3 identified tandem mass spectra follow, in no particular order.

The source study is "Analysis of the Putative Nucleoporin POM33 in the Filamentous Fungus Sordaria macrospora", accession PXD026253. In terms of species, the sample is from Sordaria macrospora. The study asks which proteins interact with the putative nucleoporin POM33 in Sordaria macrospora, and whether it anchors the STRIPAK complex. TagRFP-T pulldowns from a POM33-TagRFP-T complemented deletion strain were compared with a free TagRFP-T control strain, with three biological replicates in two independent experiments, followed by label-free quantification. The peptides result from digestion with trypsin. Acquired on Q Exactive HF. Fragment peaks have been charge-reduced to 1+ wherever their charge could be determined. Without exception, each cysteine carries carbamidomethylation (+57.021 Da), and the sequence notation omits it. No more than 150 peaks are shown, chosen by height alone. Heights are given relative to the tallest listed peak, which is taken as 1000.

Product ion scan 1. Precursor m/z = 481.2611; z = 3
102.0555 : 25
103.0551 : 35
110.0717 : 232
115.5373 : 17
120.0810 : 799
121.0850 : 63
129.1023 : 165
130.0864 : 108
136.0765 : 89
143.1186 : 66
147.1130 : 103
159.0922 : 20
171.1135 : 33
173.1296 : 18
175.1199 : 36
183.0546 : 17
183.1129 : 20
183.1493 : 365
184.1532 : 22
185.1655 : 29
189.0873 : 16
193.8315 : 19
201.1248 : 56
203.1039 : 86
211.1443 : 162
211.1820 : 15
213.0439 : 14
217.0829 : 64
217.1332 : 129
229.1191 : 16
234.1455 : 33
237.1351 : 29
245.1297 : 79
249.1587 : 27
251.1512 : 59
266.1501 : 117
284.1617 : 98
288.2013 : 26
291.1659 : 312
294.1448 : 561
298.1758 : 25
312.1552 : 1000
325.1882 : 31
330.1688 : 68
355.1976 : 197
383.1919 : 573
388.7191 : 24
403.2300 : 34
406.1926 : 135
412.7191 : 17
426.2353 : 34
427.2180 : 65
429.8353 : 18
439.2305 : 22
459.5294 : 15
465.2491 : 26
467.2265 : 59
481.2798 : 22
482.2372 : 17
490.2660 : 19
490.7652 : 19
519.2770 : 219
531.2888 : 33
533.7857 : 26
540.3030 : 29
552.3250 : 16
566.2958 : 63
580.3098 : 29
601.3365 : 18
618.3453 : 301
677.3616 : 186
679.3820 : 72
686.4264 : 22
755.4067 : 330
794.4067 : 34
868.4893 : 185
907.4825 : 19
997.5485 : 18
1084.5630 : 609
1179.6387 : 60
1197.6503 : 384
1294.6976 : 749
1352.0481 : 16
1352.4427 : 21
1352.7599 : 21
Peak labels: 147.1130 is y_1 +K, 234.1455 is y_2 +S, 291.1659 is y_3 +G, 406.1926 is y_4 +D, 519.2770 is y_5 +I, 618.3453 is y_6 +V, 755.4067 is y_7 +H, 868.4893 is y_8 +L, 1084.5630 is y_10 +SE, 1197.6503 is y_11 +L, 1294.6976 is y_12 +P, 245.1297 is b_2 +FP, 412.7191 is b_7^2+, 129.1023 is y_1-18, 130.0864 is y_1-17, 426.2353 is y_8-17^2+, 490.2660 is y_9-18^2+, 533.7857 is y_10-18^2+, 1179.6387 is y_11-18, 217.1332 is a_2, 173.1296 is LS-28 internal, 183.1129 is LS-18 internal, 183.1493 is PL-28 internal, 189.0873 is SE-28 internal, 201.1248 is LS internal, 211.1443 is PL internal, 217.0829 is SE internal, 229.1191 is ID internal, 237.1351 is HV internal, 251.1512 is LH internal, 298.1758 is PLS internal, 312.1552 is LSE-18 internal, 330.1688 is LSE internal, 427.2180 is PLSE internal, 465.2491 is HVID internal, 467.2265 is SELH internal, 540.3030 is PLSEL internal, 677.3616 is PLSELH internal, 102.0555 is immonium E, 110.0717 is immonium H, 120.0810 is immonium F, 121.0850 is immonium F isotope, 184.1532 is PL-28 internal isotope, 490.7652 is y_9-18^2+ isotope
Best match: FPLSELHVIDGSK (prob. 99%)
Elemental formula: C66H104N16O20 | Calculated mass: 1440.7613 Da | Protein's organism: Sordaria macrospora | Observed mass: 1440.761 Da

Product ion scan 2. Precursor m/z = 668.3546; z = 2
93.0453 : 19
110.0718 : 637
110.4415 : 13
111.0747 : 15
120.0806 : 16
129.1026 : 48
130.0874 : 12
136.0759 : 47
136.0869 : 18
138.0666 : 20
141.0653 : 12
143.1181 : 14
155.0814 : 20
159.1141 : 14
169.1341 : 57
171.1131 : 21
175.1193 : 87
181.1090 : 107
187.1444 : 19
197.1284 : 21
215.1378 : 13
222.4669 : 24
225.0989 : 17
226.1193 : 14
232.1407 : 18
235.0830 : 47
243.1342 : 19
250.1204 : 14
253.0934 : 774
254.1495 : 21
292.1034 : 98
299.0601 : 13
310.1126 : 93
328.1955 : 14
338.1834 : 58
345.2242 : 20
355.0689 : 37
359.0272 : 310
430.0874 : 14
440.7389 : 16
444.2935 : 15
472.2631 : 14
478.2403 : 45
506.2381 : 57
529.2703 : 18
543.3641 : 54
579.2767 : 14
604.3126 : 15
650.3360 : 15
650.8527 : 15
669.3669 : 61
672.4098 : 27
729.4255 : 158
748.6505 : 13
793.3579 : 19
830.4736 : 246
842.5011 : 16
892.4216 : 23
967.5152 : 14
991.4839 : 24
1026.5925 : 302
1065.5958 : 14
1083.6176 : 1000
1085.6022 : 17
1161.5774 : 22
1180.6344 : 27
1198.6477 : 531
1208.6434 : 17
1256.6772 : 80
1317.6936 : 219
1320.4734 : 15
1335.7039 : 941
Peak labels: 175.1193 is y_1 +R, 232.1407 is y_2 +G, 345.2242 is y_3 +L, 444.2935 is y_4 +V, 543.3641 is y_5 +V, 672.4098 is y_6 +E, 729.4255 is y_7 +G, 830.4736 is y_8 +T, 1026.5925 is y_10 +PV, 1083.6176 is y_11 +G, 1198.6477 is y_12 +D, 253.0934 is b_2 +HD, 310.1126 is b_3 +G, 506.2381 is b_5 +PV, 793.3579 is b_8 +TGE, 892.4216 is b_9 +V, 991.4839 is b_10 +V, 1161.5774 is b_12 +LG, 328.1955 is y_3-17, 1065.5958 is y_11-18, 1180.6344 is y_12-18, 235.0830 is b_2-18, 292.1034 is b_3-18, 225.0989 is a_2, 478.2403 is a_5, 1335.7039 is prec, 143.1181 is LG-28 internal, 155.0814 is GP internal, 169.1341 is PV-28 internal, 171.1131 is LG internal, 197.1284 is PV internal, 254.1495 is GPV internal, 110.0718 is immonium H, 111.0747 is immonium H isotope
Best match: HDGPVTGEVVLGR (prob. 99%)
Elemental formula: C57H94N18O19 | Calculated mass: 1334.6943 Da | Protein's organism: Sordaria macrospora | Observed mass: 1334.695 Da

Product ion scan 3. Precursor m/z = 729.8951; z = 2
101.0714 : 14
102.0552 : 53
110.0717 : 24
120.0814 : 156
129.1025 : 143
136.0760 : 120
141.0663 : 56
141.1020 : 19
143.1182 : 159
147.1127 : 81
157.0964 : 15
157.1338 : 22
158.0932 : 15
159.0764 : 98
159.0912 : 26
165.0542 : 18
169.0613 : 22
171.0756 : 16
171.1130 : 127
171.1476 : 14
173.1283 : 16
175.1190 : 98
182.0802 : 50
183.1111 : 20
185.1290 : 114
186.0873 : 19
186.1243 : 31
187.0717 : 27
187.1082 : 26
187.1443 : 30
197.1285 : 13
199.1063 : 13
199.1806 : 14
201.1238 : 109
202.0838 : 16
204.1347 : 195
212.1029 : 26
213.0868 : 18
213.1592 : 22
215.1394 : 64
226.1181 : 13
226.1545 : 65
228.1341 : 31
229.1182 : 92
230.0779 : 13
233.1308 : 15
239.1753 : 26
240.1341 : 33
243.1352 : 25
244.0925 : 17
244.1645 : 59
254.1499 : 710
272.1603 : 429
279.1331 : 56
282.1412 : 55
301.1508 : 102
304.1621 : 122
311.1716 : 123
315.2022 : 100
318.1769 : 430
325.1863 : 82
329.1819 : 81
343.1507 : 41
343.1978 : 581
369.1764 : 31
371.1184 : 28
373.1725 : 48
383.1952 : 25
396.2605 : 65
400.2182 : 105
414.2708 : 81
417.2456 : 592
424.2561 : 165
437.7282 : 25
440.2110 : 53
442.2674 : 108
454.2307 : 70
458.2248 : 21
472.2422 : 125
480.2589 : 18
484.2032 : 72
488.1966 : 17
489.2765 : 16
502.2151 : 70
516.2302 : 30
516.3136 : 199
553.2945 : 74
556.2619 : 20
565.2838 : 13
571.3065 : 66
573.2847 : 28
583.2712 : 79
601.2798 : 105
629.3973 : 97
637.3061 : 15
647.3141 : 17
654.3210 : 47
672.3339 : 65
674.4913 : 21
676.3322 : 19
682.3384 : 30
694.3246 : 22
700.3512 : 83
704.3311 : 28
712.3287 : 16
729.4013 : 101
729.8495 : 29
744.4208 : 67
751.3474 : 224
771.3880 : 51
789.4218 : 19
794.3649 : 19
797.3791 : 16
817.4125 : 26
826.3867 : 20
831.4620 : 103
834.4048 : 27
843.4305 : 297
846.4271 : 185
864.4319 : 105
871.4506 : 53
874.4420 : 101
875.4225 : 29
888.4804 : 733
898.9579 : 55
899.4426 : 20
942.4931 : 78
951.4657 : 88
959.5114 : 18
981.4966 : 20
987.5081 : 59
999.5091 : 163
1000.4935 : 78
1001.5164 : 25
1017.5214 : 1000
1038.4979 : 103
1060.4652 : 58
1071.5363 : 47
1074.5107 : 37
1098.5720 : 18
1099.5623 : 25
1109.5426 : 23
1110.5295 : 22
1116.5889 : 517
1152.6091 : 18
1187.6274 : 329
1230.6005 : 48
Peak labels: 147.1127 is y_1 +K, 204.1347 is y_2 +G, 318.1769 is y_3 +N, 417.2456 is y_4 +V, 516.3136 is y_5 +V, 629.3973 is y_6 +L, 744.4208 is y_7 +D, 831.4620 is y_8 +S, 888.4804 is y_9 +G, 1017.5214 is y_10 +E, 1116.5889 is y_11 +V, 1187.6274 is y_12 +A, 159.0764 is b_2 +GT, 272.1603 is b_3 +I, 343.1978 is b_4 +A, 442.2674 is b_5 +V, 571.3065 is b_6 +E, 129.1025 is y_1-18, 186.1243 is y_2-18, 187.1082 is y_2-17, 301.1508 is y_3-17, 400.2182 is y_4-17, 871.4506 is y_9-17, 999.5091 is y_10-18, 1000.4935 is y_10-17, 1098.5720 is y_11-18, 1099.5623 is y_11-17, 141.0663 is b_2-18, 254.1499 is b_3-18, 325.1863 is b_4-18, 424.2561 is b_5-18, 553.2945 is b_6-18, 244.1645 is a_3, 315.2022 is a_4, 414.2708 is a_5, 143.1182 is AV-28 internal, 157.1338 is IA-28 internal, 169.0613 is EG-18 internal, 171.1130 is AV internal, 185.1290 is IA internal, 187.0717 is EG internal, 187.1443 is TI-28 internal, 197.1285 is TI-18 internal, 201.1238 is VE-28 internal, 213.1592 is LV internal, 215.1394 is TI internal, 229.1182 is VE internal, 373.1725 is VEGS internal, 102.0552 is immonium E
Best match: GTIAVEGSDLVVNGK (prob. 99%)
Elemental formula: C62H107N17O23 | Calculated mass: 1457.7726 Da | Protein's organism: Sordaria macrospora | Observed mass: 1457.776 Da